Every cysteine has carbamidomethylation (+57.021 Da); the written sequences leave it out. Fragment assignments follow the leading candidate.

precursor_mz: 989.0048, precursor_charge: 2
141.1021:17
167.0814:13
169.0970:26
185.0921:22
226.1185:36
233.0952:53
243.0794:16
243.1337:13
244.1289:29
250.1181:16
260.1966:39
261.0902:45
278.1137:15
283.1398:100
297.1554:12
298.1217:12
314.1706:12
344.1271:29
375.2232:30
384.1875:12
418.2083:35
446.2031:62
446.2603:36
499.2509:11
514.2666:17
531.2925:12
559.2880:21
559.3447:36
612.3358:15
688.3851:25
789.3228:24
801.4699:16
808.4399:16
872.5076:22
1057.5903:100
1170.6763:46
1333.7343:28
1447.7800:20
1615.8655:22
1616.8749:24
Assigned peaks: 260.1966 is y2, 375.2232 is y3, 446.2603 is y4, 559.3447 is y5, 688.3851 is y6, 801.4699 is y7, 872.5076 is y8, 1057.5903 is y10, 1170.6763 is y11, 1333.7343 is y12, 1447.7800 is y13, 1615.8655 is y15, 808.4399 is y15++, 261.0902 is b2, 243.0794 is b2-H2O, 344.1271 is b3-H2O, 789.3228 is b7-H2O, 233.0952 is a2, 141.1021 is PA-CO internal, 169.0970 is PA internal, 243.1337 is IE internal, 244.1289 is DK internal, 250.1181 is NY-CO internal, 278.1137 is NY internal, 283.1398 is PAN internal, 314.1706 is AIE internal, 384.1875 is TPAN internal, 446.2031 is PANY internal, 559.2880 is PANYI internal, 1616.8749 is y15 iso1
Matches:
1. EMTPANYIGQAIELADKL - 0.99
Elemental formula: C87H141N21O29S
Calculated mass: 1975.9925 Da
Precursor mass error: +1.3 ppm
Bond coverage: 13 of 17
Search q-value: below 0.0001
Precursor neutral mass: 1975.995 Da
Order not fixed by the main ion series: E1-M2, P4-A5, G9-Q10, K17-L18

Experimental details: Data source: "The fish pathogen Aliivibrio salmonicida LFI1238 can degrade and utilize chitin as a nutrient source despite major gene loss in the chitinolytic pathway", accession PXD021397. In terms of species, the sample is from Aliivibrio salmonicida LFI1238. Experimental condition: strain: LFI1238; medium: minimal medium with 1% beta-chitin as sole carbon source; time: mid-exponential phase. Digestion was done with trypsin. Which instrument and fragmentation? Q Exactive and HCD.